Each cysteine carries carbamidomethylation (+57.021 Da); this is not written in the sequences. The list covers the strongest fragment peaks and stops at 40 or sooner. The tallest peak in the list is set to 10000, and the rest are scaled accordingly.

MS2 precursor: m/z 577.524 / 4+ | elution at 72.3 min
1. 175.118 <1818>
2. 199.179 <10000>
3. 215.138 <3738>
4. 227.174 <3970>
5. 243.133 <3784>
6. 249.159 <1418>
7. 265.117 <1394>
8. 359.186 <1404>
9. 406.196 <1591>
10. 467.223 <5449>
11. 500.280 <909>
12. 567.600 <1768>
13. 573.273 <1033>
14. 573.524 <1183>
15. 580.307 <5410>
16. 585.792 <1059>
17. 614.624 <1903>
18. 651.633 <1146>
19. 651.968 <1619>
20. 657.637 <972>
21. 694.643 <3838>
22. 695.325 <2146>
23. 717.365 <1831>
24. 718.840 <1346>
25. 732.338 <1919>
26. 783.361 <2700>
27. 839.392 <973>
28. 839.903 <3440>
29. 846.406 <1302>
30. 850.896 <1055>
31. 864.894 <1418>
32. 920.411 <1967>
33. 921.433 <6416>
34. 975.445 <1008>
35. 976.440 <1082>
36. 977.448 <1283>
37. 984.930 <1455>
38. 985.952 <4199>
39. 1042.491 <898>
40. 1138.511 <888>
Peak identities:
175.118 y1 +R
467.223 y3 +YE
580.307 y4 +L
717.365 y5 +H
359.186 y5^2
846.406 y6 +E
975.445 y7 +E
1138.511 y8 +Y
227.174 b2 +LL
199.179 a2
573.273 p-NH3^4
406.196 int(YLE)
573.524 p-NH3^4 iso1
976.440 y7 iso1
977.448 y7 iso2
What it could be: {"LLLEYLEEKYEEHLYER with a calcium ion in place of two protons (+37.947 Da); the site is not settled": "high, 90%"}
From protein: Glutathione S-transferase class-mu 26 kDa isozyme (P08515)
Protein's organism: Schistosoma japonicum
Precursor neutral mass: 2306.067 Da

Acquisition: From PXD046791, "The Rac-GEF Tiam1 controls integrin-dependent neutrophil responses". The sample derives from Mus musculus. The sample: material: neutrophils; treatment: fMLP; bait GST-Rac1-G15A; extract: GST-Rac1-G15A pull-down, high-pH reversed-phase fractions. Digestion was done with trypsin. Measured on Orbitrap Fusion Lumos (HCD).